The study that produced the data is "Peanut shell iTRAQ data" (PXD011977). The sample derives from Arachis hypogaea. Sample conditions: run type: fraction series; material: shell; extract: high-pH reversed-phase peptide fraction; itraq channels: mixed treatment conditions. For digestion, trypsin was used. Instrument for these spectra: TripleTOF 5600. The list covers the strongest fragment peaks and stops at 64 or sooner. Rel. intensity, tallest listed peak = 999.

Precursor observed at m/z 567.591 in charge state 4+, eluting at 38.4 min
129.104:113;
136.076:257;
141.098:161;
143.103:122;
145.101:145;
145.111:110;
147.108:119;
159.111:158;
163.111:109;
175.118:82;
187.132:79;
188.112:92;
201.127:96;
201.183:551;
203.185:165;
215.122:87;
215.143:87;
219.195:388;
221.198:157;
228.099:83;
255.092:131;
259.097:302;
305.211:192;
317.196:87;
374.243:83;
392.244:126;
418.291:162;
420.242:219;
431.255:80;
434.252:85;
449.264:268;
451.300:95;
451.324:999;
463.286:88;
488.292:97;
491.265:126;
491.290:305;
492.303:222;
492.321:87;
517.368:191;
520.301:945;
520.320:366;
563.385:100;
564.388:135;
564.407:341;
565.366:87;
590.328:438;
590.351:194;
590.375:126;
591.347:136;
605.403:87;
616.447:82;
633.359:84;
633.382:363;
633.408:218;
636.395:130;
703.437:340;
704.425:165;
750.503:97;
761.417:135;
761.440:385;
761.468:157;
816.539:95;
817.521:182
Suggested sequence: (itraq8)-SGALQLTSGVEGLSVLK(itraq8)
Assignment confidence: confident, 99%
PTMs: an iTRAQ 8-plex tag on the N-terminus and an iTRAQ 8-plex tag on K17
Formula: C86[13C]14H175N25[15N]2O31
Calculated monoisotopic mass: 2266.3358 Da
Matched intensity: 32%
Cleavages seen: 8 of 16
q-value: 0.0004
Residues the ladder does not order: L6-L13, S14-V15
Assigned peaks: intact tag (305.211); b1 (392.244); b2-H2O (431.255); b2 (449.264); y1 (451.324); a3 (492.303); b3 (520.301); y2 (564.407); b4 (633.382); y4 (750.503); b5 (761.440)